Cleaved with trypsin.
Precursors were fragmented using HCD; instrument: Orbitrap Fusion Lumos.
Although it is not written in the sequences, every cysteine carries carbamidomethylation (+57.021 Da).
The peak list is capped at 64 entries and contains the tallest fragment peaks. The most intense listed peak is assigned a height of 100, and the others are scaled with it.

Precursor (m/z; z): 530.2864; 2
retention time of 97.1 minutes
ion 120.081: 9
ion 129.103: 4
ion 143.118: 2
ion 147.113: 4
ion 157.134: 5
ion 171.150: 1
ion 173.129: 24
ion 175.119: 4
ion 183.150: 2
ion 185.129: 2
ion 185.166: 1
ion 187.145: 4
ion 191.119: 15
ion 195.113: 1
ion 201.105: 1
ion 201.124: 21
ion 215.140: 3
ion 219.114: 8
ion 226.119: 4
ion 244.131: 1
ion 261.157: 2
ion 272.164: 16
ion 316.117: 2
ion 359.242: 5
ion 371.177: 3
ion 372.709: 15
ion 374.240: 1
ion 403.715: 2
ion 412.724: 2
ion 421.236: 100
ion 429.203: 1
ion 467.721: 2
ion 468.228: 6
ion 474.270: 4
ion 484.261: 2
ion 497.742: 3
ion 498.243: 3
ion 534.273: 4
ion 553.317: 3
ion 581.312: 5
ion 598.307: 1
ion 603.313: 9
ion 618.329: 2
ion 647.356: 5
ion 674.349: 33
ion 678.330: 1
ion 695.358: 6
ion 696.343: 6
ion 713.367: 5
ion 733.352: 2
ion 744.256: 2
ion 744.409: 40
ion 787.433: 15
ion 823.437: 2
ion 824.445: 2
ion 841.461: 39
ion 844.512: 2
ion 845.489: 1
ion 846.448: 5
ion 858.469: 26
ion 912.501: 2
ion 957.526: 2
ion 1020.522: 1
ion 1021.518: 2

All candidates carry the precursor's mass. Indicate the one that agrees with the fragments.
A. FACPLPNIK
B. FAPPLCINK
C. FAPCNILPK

Best fit: B
Matched b and y ions: 6 for A, 11 for B and 7 for C.

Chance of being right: 99%
Fragment assignments:
120.081	F immonium
129.103	y1-H2O
147.113	y1
191.119	a2
195.113	internal PP
201.105	b2-H2O
219.114	b2
244.131	y2-NH3
261.157	y2
371.177	internal PLC
372.709	y6 2+
374.240	y3
412.724	y7-NH3 2+
421.236	y7 2+
468.228	internal PPLC
484.261	internal PLCI
534.273	y4
581.312	internal PPLCI
598.307	internal PLCIN
647.356	y5
695.358	internal PPLCIN
744.409	y6
824.445	y7-NH3
841.461	y7
912.501	y8